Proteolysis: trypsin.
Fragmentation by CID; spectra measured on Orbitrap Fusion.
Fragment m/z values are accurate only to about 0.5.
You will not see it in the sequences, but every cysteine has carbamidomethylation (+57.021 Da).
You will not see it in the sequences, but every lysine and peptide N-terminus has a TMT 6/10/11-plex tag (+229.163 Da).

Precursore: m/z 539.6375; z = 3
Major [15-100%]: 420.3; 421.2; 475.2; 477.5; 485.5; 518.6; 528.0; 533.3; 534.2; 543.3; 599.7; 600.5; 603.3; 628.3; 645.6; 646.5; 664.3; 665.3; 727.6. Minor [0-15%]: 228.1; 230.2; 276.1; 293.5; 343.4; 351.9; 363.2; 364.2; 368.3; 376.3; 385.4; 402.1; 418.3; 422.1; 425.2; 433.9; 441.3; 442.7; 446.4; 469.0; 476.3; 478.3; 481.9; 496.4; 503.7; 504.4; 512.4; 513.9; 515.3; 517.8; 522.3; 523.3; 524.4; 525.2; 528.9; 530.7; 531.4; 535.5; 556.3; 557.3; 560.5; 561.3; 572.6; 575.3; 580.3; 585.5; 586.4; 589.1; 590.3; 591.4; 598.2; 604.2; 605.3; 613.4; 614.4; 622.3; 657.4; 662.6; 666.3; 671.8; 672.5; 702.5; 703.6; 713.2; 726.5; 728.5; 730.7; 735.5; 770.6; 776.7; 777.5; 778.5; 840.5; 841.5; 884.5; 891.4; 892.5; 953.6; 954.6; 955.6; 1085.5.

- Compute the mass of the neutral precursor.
  Result 1615.891 Da; calc: (m/z − 1.00728) × 3.

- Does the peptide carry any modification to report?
  No.

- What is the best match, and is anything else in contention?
    PSAAGINLMIGSTR, probability 0.99

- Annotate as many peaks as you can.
  363.2 → y3+
364.2 → y3+ M+1
420.3 → y4+
421.2 → y4+ M+1
446.4 → y8++
477.5 → b8++
485.5 → b3+
515.3 → y5-H2O+
531.4 → y10++
533.3 → y5+
599.7 → b10++
613.4 → b5+
614.4 → b5+ M+1
628.3 → b11++
664.3 → y6+
671.8 → b12++
726.5 → b6+
777.5 → y7+
778.5 → y7+ M+1
840.5 → b7+
953.6 → b8+

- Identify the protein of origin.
  ATP-dependent RNA helicase A (DHX9, Q08211), residues 1141 to 1154.

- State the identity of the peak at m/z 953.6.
  It is b8+ at m/z 953.6: the first 8 residues (PSAAGINL), charge 1+.

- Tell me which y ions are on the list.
  y3, y4, y5, y6, y7, y8 and y10.